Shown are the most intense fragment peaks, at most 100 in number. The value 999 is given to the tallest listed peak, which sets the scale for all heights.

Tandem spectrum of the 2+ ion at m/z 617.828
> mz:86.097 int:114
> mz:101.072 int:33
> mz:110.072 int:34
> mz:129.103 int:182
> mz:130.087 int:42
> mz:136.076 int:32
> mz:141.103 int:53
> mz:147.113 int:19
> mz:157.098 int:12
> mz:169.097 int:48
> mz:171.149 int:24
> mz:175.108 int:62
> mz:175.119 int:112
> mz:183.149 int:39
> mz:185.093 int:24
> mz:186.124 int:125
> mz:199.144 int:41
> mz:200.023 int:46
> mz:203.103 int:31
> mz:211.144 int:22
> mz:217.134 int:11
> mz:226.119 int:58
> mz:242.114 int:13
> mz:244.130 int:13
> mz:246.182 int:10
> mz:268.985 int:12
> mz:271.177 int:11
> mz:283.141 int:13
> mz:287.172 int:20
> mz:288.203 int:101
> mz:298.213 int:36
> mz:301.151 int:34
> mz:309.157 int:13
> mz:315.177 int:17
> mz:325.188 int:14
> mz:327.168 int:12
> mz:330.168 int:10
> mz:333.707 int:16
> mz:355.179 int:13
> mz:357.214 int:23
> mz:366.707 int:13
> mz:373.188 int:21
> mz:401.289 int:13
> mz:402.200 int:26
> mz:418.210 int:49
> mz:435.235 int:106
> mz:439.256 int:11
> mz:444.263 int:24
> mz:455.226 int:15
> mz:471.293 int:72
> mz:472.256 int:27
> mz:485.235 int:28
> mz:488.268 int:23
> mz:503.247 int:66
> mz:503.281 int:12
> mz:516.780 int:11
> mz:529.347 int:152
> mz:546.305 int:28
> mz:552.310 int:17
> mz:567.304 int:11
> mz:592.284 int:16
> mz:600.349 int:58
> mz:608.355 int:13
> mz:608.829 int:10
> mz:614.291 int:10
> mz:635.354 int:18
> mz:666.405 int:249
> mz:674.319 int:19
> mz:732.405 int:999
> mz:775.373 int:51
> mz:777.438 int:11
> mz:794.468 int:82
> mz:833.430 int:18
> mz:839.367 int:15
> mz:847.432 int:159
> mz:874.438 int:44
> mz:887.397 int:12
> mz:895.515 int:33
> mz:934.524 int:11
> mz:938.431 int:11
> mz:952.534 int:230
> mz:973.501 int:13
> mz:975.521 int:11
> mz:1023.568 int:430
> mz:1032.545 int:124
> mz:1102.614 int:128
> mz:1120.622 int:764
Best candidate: TTGKDPSIPYR
Reliability: 99%
Mods: none
Theoretical neutral mass: 1233.6354 Da
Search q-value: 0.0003
Precursor neutral mass: 1233.641 Da
Fragment assignments: y1 = 175.119, y3 = 435.235, y5 = 635.354, y6 = 732.405, y6++ = 366.707, y7 = 847.432, y8 = 975.521, y8++ = 488.268, y9 = 1032.545, y9++ = 516.780, y10++ = 567.304, b2 = 203.103, b5 = 503.247, y3-NH3 = 418.210, b2-H2O = 185.093, b3-H2O = 242.114, b5-H2O = 485.235, a2 = 175.108, internal-TGK = 287.172, internal-GKD = 301.151, internal-TGKD = 402.200, imm(L/I) = 86.097, imm(Y) = 136.076
Probable second peptide in the scan: IPAGTQHGALIR (2+), giving b2 = 211.144, y2 = 288.203, y3 = 401.289, y5 = 529.347, y6 = 666.405, y7 = 794.468, b9 = 833.430, y8 = 895.515, y9 = 952.534, y10 = 1023.568, y11 = 1120.622

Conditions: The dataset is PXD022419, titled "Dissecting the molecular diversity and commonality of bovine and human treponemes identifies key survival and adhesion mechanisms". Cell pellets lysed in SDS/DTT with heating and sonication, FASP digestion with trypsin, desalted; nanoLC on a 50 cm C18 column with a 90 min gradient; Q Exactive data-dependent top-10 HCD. Sample conditions: organism: Treponema phagedenis; material: cell pellet. Protease for the digest: trypsin. Instrument used: Q Exactive.